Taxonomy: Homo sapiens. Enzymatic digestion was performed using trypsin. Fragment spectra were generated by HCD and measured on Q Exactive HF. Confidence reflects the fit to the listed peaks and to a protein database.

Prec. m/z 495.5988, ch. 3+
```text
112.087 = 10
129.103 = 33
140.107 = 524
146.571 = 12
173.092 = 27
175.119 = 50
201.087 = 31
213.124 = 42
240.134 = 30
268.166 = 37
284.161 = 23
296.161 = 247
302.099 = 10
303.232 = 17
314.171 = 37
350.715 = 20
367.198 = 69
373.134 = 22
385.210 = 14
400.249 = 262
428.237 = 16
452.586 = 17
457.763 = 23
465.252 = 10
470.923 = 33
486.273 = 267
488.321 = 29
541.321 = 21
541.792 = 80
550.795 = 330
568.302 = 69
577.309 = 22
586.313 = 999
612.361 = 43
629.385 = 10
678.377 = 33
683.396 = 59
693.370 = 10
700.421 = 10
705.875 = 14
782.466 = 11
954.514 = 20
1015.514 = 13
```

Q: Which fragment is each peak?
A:
175.119  y(1)
629.385  y(5)
700.421  y(6)
350.715  y(6)^2+
400.249  y(7)^2+
457.763  y(8)^2+
486.273  y(9)^2+
550.795  y(10)^2+
586.313  y(11)^2+
678.377  y(12)^2+
452.586  y(12)^3+
314.171  b(2)
385.210  b(3)
428.237  y(3)-17
541.321  y(4)-17
612.361  y(5)-17
683.396  y(6)-17
782.466  y(7)-17
954.514  y(9)-17
541.792  y(10)-18^2+
577.309  y(11)-18^2+
296.161  b(2)-18
367.198  b(3)-18
173.092  int. AE-28
201.087  int. AE
302.099  int. EGD
373.134  int. AEGD
112.087  imm(R-17)

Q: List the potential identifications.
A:
1. EK[+56.0262]AEGDVAALNRR	90%